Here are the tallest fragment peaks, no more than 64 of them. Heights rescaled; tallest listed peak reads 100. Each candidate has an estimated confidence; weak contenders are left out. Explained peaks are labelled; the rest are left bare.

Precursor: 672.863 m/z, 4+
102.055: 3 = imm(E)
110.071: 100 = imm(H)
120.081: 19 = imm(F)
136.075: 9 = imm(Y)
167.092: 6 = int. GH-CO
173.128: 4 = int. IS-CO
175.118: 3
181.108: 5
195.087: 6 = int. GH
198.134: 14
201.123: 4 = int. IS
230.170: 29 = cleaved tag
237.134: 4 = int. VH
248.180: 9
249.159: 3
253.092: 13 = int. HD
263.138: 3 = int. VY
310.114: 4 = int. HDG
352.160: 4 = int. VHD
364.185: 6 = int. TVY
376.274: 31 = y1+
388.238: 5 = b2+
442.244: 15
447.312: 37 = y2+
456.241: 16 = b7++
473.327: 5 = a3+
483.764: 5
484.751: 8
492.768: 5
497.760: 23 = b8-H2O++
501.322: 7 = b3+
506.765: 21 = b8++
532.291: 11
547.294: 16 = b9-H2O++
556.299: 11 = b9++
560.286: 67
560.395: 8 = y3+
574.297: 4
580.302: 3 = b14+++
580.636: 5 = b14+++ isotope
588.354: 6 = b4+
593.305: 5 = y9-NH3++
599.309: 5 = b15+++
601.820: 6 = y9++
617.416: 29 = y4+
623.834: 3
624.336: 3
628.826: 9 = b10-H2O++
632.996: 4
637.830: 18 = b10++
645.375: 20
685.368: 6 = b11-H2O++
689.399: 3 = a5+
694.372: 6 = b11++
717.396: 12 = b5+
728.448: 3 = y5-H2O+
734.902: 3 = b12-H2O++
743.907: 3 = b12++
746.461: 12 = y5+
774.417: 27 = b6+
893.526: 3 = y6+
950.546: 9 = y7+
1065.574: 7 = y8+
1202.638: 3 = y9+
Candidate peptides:
1. (tmt)-TGISEGHTVYIVHDGFEGLAK(tmt) 0.99
Modifications: a TMT 6/10/11-plex tag on the N-terminus and a TMT 6/10/11-plex tag on K21 | Theoretical neutral mass: 2687.4325 Da | Backbone bonds with an ion: 19 of 20 | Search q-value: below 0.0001 | Protein: ATP-dependent 6-phosphofructokinase, liver type (Pfkl, P12382) | Protein positions: 424-444 | Order not fixed by the main ion series: T1-G2

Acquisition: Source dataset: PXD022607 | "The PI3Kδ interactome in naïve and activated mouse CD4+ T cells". The sample was sourced from Mus musculus. Streptavidin pull-down of p110δ-AviTag or control from lysates; in-gel trypsin digestion; TMT10plex labelling; high-pH reversed-phase fractionation; nLC-MS/MS on Q Exactive Plus with HCD. Experimental condition: material: CD4+ T cell blasts; extract: streptavidin affinity purification; mixed: p110δ-AviTag vs control pull-down, unstimulated vs TCR-stimulated. The protein sample was treated with trypsin for digestion. Acquired on Q Exactive Plus with HCD.